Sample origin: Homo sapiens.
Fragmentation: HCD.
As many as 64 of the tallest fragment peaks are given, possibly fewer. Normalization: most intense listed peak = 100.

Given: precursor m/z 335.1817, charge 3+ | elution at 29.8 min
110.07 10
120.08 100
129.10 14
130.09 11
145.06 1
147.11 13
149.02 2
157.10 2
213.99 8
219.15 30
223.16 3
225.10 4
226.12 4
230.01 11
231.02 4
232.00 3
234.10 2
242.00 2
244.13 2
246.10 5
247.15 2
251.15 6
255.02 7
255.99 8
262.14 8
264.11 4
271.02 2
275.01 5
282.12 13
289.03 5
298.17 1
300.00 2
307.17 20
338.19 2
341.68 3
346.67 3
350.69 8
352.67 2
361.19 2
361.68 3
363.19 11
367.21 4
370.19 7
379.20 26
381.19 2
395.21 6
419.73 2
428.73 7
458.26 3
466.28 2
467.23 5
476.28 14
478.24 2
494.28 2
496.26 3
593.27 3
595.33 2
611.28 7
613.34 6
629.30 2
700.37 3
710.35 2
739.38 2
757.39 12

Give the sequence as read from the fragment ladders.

Given a precursor m/z of 335.1817 and a charge of 3+, the neutral mass equals 1002.523 Da.

y fragments, read from the C-terminus, starting with one water and one proton (19.018):
y1 147.11: +128.09 = K
y2 262.14: +115.03 = D
y3 363.19: +101.05 = T
y4 476.28: +113.09 = L/I
y5 613.34: +137.06 = H
y6 700.37: +87.03 = S
y7 757.39: +57.02 = G
Gap between the last y ion and the whole peptide (MH+): 246.14 = a gap that may be F + V (this step gives no order)

Sequence with mass gaps: [gap 246.14]GSHLTDK. L stands for leucine or isoleucine, which have the same mass.

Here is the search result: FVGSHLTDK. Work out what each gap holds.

- FV: calculated 246.137, observed 246.14
Whole peptide: calculated 1002.513 Da, measured 1002.523.

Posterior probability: 99%
Labelled peaks:
- immonium H, 110.07
- immonium F, 120.08
- y1-H2O, 129.10
- y1-NH3, 130.09
- int. GS, 145.06
- y1, 147.11
- int. VG, 157.10
- a2, 219.15
- int. HL-CO, 223.16
- int. SH, 225.10
- y2-H2O, 244.13
- b2, 247.15
- int. HL, 251.15
- y2, 262.14
- int. GSH-H2O, 264.11
- int. GSH, 282.12
- y5-H2O²⁺, 298.17
- y5²⁺, 307.17
- int. SHL, 338.19
- y6-H2O²⁺, 341.68
- y6²⁺, 350.69
- y3, 363.19
- y7-H2O²⁺, 370.19
- y7²⁺, 379.20
- int. VGSH, 381.19
- int. GSHL, 395.21
- y8-H2O²⁺, 419.73
- y8²⁺, 428.73
- y4-H2O, 458.26
- int. HLTD, 467.23
- y4, 476.28
- y5-H2O, 595.33
- y5, 613.34
- y6, 700.37
- y7-H2O, 739.38
- y7, 757.39